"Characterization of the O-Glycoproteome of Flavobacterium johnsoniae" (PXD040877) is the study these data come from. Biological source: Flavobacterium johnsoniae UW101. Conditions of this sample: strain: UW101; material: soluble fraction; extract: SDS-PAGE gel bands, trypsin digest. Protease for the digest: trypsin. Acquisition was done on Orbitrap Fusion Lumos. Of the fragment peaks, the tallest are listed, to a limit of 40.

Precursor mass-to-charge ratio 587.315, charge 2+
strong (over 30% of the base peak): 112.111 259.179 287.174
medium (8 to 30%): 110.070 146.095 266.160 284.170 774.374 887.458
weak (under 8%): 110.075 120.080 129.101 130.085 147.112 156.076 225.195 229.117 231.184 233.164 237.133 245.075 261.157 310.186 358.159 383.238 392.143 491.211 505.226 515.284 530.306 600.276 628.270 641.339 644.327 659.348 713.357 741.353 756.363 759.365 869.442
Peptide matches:
1. (+26.02)-FLIDEFVHK (high)
Modified residues: an acetaldehyde adduct on the N-terminus
Calculated monoisotopic mass: 1172.6230 Da
Explained intensity: 81%
Bond coverage: 7 of 8
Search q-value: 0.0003
Source protein: GCN5-related N-acetyltransferase (Fjoh_3310, A5FEN7)
Species: Flavobacterium johnsoniae
Observed mass: 1172.615 Da
Stretches of unproven order: F1-L2
Labelled peaks: [(147.112, "y1"), (284.170, "y2"), (383.238, "y3"), (530.306, "y4"), (659.348, "y5"), (774.374, "y6"), (887.458, "y7"), (287.174, "b2"), (515.284, "b4"), (644.327, "b5"), (129.101, "y1-H2O"), (130.085, "y1-NH3"), (266.160, "y2-H2O"), (641.339, "y5-H2O"), (756.363, "y6-H2O"), (869.442, "y7-H2O"), (146.095, "a1"), (259.179, "a2"), (229.117, "internal-ID"), (237.133, "internal-VH"), (245.075, "internal-DE"), (358.159, "internal-IDE"), (392.143, "internal-DEF"), (491.211, "internal-DEFV"), (505.226, "internal-IDEF"), (110.070, "H immonium"), (120.080, "F immonium")]